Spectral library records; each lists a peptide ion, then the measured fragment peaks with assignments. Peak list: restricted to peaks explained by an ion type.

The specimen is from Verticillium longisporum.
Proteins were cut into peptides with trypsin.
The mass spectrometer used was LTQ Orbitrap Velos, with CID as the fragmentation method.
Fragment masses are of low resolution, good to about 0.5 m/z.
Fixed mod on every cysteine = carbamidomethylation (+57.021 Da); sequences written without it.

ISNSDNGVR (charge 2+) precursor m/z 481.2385
mass=173.12; i=4; annotation=a2
mass=201.07; i=12; annotation=b2
mass=315.15; i=3; annotation=b3
mass=331.33; i=5; annotation=y3
mass=402.18; i=2; annotation=b4
mass=424.69; i=8; annotation=y8^2
mass=445.27; i=21; annotation=y4
mass=446.40; i=6; annotation=y4 M+1
mass=472.67; i=100; annotation=precursor-H2O^2
mass=517.13; i=7; annotation=b5
mass=518.30; i=2; annotation=b5 M+1
mass=560.36; i=12; annotation=y5
mass=561.47; i=6; annotation=y5 M+1
mass=631.40; i=2; annotation=b6
mass=647.40; i=20; annotation=y6
mass=648.24; i=7; annotation=y6 M+1
mass=743.28; i=3; annotation=y7-H2O
mass=761.32; i=52; annotation=y7
mass=831.44; i=4; annotation=y8-NH3
mass=848.40; i=21; annotation=y8
mass=849.48; i=10; annotation=y8 M+1
Certainty: firm

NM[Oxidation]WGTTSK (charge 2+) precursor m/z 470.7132
mass=245.13; i=2; annotation=b2-NH3
mass=262.20; i=33; annotation=b2
mass=335.26; i=7; annotation=y3
mass=413.87; i=13; annotation=y7^2
mass=430.18; i=18; annotation=b3-H2O
mass=436.25; i=9; annotation=y4
mass=448.22; i=13; annotation=b3
mass=462.13; i=41; annotation=precursor-H2O^2
mass=493.40; i=37; annotation=y5
mass=606.26; i=2; annotation=b5
mass=679.44; i=100; annotation=y6
mass=680.49; i=4; annotation=y6 M+1
mass=776.32; i=2; annotation=b7-H2O
Certainty: firm